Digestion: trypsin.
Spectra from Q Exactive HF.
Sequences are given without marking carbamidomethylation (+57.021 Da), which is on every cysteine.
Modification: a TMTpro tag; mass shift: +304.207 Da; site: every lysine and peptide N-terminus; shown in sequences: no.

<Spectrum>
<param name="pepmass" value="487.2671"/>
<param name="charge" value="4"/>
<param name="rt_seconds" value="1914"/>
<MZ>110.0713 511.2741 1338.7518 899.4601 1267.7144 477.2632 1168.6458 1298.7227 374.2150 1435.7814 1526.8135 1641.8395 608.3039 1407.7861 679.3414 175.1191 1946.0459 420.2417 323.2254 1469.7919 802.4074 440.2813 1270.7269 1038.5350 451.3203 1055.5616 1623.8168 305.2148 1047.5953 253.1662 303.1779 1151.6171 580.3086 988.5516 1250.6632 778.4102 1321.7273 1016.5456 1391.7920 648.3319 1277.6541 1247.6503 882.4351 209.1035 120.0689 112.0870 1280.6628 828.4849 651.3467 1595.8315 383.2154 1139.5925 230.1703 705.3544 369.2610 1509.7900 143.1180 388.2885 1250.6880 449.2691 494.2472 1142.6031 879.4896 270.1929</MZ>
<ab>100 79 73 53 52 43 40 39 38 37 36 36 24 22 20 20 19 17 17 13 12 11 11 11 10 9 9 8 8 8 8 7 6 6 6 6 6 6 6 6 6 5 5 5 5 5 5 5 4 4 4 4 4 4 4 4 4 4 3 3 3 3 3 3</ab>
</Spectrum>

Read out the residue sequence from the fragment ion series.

Neutral precursor mass: 1945.039 Da, from m/z 487.2671 at charge 4+.

y ions: C-terminus first, starting mass water plus a proton (19.018):
y1 175.1191: +156.1013 = R
y2 303.1779: +128.0588 = Q
y3 374.2150: +71.0371 = A
y4 511.2741: +137.0591 = H
y5 648.3319: +137.0578 = H
y6 705.3544: +57.0225 = G
y7 802.4074: +97.0530 = P
y8 899.4601: +97.0527 = P
y9 1055.5616: +156.1015 = R
y10 1168.6458: +113.0842 = L/I
y11 1267.7144: +99.0686 = V
y12 1338.7518: +71.0374 = A
y13 1469.7919: +131.0401 = M
y14 1526.8135: +57.0216 = G
Last y ion to MH+: 419.23 = maybe D, after taking off the terminal +304.21

b ladder from the N-terminus, baseline proton = 1.007:
b1 420.2417: +419.2344 = maybe D, after taking off the terminal +304.21
b2 477.2632: +57.0215 = G
b3 608.3039: +131.0407 = M
b4 679.3414: +71.0375 = A
b5 778.4102: +99.0688 = V
b7 1047.5953: +269.1851 = maybe L/I + R; order not shown
b? 1298.7227: +251.1274 = an open gap
b? 1435.7814: +137.0587 = H

From these steps alone: [gap 419.2344]GMAVLRPPGHHAQR. Any L could be I.

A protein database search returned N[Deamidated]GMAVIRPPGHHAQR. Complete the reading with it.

The gap of 419.2344 is [TMTpro]-N[Deamidated], calculated 419.234.
The peptide's calculated mass is 1945.039 Da.

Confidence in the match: 99%
Ion assignments: 110.0713 [immonium H], 112.0870 [immonium R-NH3], 175.1191 [y1], 209.1035 [int. HA], 270.1929 [int. IR], 303.1779 [y2], 305.2148 [intact tag], 369.2610 [int. VIR], 374.2150 [y3], 420.2417 [b1], 449.2691 [a2], 477.2632 [b2], 494.2472 [y4-NH3], 511.2741 [y4], 580.3086 [a3], 608.3039 [b3], 648.3319 [y5], 651.3467 [a4], 679.3414 [b4], 705.3544 [y6], 778.4102 [b5], 802.4074 [y7], 882.4351 [y8-NH3], 899.4601 [y8], 1038.5350 [y9-NH3], 1047.5953 [b7], 1055.5616 [y9], 1151.6171 [y10-NH3], 1168.6458 [y10], 1250.6880 [y11-NH3], 1267.7144 [y11], 1270.7269 [a10], 1298.7227 [b10], 1321.7273 [y12-NH3], 1338.7518 [y12], 1407.7861 [a11], 1435.7814 [b11], 1469.7919 [y13], 1509.7900 [y14-NH3], 1526.8135 [y14], 1946.0459 [parent]